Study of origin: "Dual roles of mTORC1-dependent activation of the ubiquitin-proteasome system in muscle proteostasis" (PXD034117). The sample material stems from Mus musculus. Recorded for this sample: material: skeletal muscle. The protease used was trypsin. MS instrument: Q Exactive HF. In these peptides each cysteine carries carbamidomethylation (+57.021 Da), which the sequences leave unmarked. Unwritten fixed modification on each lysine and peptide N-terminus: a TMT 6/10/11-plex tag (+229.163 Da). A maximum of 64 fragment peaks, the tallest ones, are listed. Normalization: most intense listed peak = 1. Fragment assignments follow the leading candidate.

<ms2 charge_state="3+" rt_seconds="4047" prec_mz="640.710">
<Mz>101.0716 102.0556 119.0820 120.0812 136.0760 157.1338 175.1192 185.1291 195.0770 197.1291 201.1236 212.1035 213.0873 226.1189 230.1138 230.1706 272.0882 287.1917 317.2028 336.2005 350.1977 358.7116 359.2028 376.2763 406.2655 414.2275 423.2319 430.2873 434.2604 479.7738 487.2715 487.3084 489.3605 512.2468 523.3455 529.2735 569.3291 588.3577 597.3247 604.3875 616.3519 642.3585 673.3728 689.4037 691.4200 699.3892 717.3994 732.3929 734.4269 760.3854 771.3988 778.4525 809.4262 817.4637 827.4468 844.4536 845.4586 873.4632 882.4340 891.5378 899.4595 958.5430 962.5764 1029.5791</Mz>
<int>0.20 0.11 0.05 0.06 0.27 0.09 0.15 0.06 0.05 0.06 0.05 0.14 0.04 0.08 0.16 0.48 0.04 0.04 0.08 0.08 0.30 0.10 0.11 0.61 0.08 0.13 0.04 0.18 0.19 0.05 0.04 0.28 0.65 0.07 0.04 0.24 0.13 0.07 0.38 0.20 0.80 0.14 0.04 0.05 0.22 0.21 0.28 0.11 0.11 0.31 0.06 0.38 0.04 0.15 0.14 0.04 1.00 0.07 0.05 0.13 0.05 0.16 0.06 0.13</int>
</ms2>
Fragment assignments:
m/z 376.2763: y1+
m/z 489.3605: y2+
m/z 604.3875: y3+
m/z 691.4200: y4+
m/z 778.4525: y5+
m/z 891.5378: y6+
m/z 962.5764: y7+
m/z 317.2028: b1+
m/z 430.2873: b2+
m/z 487.3084: b3+
m/z 616.3519: b4+
m/z 717.3994: b5+
m/z 845.4586: b6+
m/z 958.5430: b7+
m/z 1029.5791: b8+
m/z 699.3892: b5-H2O+
m/z 827.4468: b6-H2O+
m/z 588.3577: a4+
m/z 689.4037: a5+
m/z 817.4637: a6+
m/z 157.1338: internal LA-CO
m/z 185.1291: internal LA
m/z 201.1236: internal LS
m/z 212.1035: internal TQ-H2O
m/z 230.1138: internal TQ
m/z 101.0716: imm(Q)
m/z 102.0556: imm(E)
m/z 230.1706: tag ion
Proposed peptide: SLGETQLALSSDLK (confidence 99%)
Intensity explained: 65% | Cleavages seen: 13 of 13 | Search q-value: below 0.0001 | Protein match: Cytoskeleton-associated protein 4 (Ckap4, Q8BMK4) | Location: 450-463 | Organism: Mus musculus | Order taken from the database: none
Likely also present: GFYYLM[+15.9949]QELPQER (3+, m/z 640.33): y1+ 175.1192, b2+ 434.2604, y4+ 529.2735, b3+ 597.3247, y5+ 642.3585, b4+ 760.3854, y6+ 771.3988, y7+ 899.4595